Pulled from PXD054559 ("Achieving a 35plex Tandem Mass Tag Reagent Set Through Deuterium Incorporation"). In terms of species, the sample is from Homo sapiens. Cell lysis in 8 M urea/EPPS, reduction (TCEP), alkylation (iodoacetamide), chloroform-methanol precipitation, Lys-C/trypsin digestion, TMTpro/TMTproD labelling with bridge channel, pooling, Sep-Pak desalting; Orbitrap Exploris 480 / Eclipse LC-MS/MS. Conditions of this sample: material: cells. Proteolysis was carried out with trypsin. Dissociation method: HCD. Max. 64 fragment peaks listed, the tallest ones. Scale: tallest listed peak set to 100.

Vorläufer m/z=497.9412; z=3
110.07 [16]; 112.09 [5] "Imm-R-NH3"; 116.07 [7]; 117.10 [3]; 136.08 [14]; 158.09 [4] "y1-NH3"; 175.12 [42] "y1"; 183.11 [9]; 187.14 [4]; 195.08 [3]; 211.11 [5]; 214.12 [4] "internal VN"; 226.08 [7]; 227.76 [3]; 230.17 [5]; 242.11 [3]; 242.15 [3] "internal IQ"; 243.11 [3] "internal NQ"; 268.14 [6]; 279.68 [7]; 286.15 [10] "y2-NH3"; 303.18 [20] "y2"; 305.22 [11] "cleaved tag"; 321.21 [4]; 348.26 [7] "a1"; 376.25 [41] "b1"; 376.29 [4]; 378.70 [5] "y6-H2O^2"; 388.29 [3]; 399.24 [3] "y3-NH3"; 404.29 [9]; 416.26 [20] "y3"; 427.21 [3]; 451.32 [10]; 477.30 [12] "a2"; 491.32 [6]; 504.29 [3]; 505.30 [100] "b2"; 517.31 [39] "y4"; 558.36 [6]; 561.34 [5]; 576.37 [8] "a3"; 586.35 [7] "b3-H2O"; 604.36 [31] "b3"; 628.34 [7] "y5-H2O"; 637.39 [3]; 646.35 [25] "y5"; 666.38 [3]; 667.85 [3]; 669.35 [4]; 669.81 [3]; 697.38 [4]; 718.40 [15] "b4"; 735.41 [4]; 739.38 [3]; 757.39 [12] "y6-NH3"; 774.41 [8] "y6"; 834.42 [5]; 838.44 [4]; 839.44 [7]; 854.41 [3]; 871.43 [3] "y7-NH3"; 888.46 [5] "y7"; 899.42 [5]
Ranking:
  (tmtpro)-AEVNQETIQR [0.99]
PTMs: a TMTpro tag on the N-terminus; Calculated mass: 1490.8014 Da; Precursor mass error: +0.3 ppm; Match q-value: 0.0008; Source protein: SS18-like protein 2 (SS18L2, Q9UHA2); Taxon: Homo sapiens